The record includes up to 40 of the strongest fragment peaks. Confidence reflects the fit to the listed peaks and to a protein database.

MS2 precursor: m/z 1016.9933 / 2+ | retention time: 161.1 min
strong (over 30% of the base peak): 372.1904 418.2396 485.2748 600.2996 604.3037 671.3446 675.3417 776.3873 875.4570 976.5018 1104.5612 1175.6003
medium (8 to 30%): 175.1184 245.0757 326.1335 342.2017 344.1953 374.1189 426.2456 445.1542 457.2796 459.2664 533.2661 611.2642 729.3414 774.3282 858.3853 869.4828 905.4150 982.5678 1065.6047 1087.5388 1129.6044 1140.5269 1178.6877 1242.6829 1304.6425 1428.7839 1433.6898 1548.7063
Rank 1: (pyro)-QFLLDEEAQTVTAADGSVR
Estimated probability: 99%
PTMs: cyclisation to pyroglutamate on the N-terminus
Theoretical neutral mass: 2031.9749 Da
Error: -1.4 ppm
Precursor neutral mass: 2031.972 Da
Marked peaks: y1 = 175.12, y4 = 418.24, y5 = 533.27, y6 = 604.30, y7 = 675.34, y8 = 776.39, y9 = 875.46, y10 = 976.50, y11 = 1104.56, y12 = 1175.60, y13 = 1304.64, y14 = 1433.69, y15 = 1548.71, b3 = 372.19, b4 = 485.27, b5 = 600.30, b6 = 729.34, b7 = 858.39, y11-NH3 = 1087.54, b10-H2O = 1140.53, a3 = 344.20, a4 = 457.28, internal DE = 245.08, internal LLD = 342.20, internal DEE = 374.12, internal DEEA = 445.15

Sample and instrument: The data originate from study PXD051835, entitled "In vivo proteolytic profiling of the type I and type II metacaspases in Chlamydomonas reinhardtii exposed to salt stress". The sample is from Chlamydomonas reinhardtii. The sample: material: cells; extract: N-terminal peptides enriched by strong cation exchange; mix: wild type (light label) and metacaspase mutant (heavy label). Digestion: trypsin. Instrument: Q Exactive HF (fragmentation by HCD).